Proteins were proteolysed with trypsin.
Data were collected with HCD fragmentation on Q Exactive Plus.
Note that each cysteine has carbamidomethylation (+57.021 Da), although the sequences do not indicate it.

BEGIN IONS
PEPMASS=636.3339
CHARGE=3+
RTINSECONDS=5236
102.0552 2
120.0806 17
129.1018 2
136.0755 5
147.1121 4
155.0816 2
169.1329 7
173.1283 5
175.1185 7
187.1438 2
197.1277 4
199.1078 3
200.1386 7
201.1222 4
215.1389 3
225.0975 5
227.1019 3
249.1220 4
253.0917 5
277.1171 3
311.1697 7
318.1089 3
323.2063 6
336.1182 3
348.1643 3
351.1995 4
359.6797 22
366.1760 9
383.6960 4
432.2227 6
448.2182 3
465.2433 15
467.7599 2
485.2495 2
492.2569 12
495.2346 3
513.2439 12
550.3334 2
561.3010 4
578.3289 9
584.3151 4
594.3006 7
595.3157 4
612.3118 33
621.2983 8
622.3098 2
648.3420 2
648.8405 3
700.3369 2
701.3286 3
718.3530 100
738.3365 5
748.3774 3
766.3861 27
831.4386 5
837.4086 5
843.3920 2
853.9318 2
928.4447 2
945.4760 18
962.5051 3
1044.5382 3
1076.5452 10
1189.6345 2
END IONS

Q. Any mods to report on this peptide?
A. Yes, it bears deamidation on N1.

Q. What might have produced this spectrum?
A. N[Deamidated]HLFVPGPVNIPESVMR
How sure: secure, 99%
Also possible: none

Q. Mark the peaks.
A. 718.3530 (y6) | 612.3118 (b5) | 766.3861 (b7) | 359.6797 (y6++) | 945.4760 (y8) | 120.0806 (F immonium) | 465.2433 (int(PGPVN)) | 513.2439 (b4) | 492.2569 (y4) | 1076.5452 (b10) | 578.3289 (int(PGPVNI)) | 366.1760 (b3) | 621.2983 (y5) | 175.1185 (y1) | 311.1697 (int(PVN)) | 594.3006 (b5-H2O) | 169.1329 (int(VP-CO)) | 432.2227 (b8++) | 831.4386 (y7) | 225.0975 (a2) | 253.0917 (b2) | 197.1277 (int(VP)) | 584.3151 (a5) | 351.1995 (int(VPGP)) | 383.6960 (b7++) | 595.3157 (b11++) | 227.1019 (int(PE)) | 962.5051 (b9) | 701.3286 (y6-NH3) | 748.3774 (b7-H2O) | 199.1078 (int(PE-CO)) | 1044.5382 (y9) | 648.8405 (y12++ isotope) | 348.1643 (b3-H2O) | 495.2346 (b4-H2O) | 155.0816 (int(PG)) | 102.0552 (E immonium) | 928.4447 (y8-NH3) | 1189.6345 (b11) | 648.3420 (y12++) | 485.2495 (a4) | 700.3369 (y6-H2O)

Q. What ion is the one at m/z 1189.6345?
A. m/z 1189.6345: b11, the first 11 residues (NHLFVPGPVNI), charge 1+.

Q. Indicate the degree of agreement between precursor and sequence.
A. Theoretical m/z 636.3330; mass error +1.4 ppm.

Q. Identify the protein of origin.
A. alanine--glyoxylate transaminase (Mp_1g21010, A0AAF6ASH8), residues 11 to 27; the same sequence is also encoded elsewhere (other genes: 1).

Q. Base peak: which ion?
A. m/z 718.3530 corresponds to y6, i.e. the last 6 residues (PESVMR), charge 1+.